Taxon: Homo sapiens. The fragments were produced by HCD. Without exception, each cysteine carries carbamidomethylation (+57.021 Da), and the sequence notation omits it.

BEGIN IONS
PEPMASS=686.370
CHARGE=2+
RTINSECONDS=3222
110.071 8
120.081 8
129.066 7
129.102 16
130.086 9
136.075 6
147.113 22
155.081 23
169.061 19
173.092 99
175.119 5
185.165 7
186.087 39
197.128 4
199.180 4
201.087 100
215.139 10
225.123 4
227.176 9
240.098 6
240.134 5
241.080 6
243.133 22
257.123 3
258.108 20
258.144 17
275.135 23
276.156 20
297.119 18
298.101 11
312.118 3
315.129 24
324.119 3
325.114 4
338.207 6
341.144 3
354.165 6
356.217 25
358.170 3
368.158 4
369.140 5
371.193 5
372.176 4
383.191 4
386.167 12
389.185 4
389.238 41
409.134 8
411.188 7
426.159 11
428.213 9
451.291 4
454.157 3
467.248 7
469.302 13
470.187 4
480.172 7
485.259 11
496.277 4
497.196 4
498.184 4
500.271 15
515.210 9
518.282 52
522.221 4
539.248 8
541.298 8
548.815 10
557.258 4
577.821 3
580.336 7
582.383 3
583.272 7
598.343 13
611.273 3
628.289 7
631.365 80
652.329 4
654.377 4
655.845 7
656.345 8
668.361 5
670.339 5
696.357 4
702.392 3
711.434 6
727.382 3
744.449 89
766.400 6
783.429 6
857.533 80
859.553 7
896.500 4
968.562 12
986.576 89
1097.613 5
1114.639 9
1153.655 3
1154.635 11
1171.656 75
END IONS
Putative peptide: AEGQELLLELEK
Match probability: 99%
Also possible: none found
PTMs: none
Formula: C60H102N14O22
Backbone bonds with an ion: 10 of 11
Source protein: Disintegrin and metalloproteinase domain-containing protein 33 (ADAM33, Q9BZ11)
Observed mass: 1370.725 Da
Order taken from the database: A1-E2
Ions assigned: 129.102 is y1-H2O, 130.086 is y1-NH3, 147.113 is y1, 173.092 is a2, 186.087 is internal-GQ, 199.180 is internal-LL-CO, 201.087 is b2, 215.139 is internal-EL-CO, 225.123 is internal-EL-H2O, 227.176 is internal-LL, 240.098 is b3-H2O, 243.133 is internal-EL, 258.108 is b3, 258.144 is y2-H2O, 276.156 is y2, 297.119 is internal-EGQ-H2O, 315.129 is internal-EGQ, 338.207 is internal-ELL-H2O, 354.165 is internal-ELE-H2O, 356.217 is internal-ELL, 358.170 is a4, 368.158 is b4-H2O, 369.140 is b4-NH3, 371.193 is internal-QEL, 372.176 is internal-ELE, 386.167 is b4, 389.238 is y3, 428.213 is internal-GQEL, 469.302 is internal-ELLL, 485.259 is internal-LELE, 497.196 is b5-H2O, 498.184 is b5-NH3, 500.271 is y4-H2O, 515.210 is b5, 518.282 is y4, 548.815 is y9-H2O++, 577.821 is y10-NH3++, 628.289 is b6, 631.365 is y5, 744.449 is y6, 857.533 is y7, 968.562 is y8-H2O, 986.576 is y8, 1097.613 is y9-NH3, 1114.639 is y9, 1153.655 is y10-H2O, 1154.635 is y10-NH3, 1171.656 is y10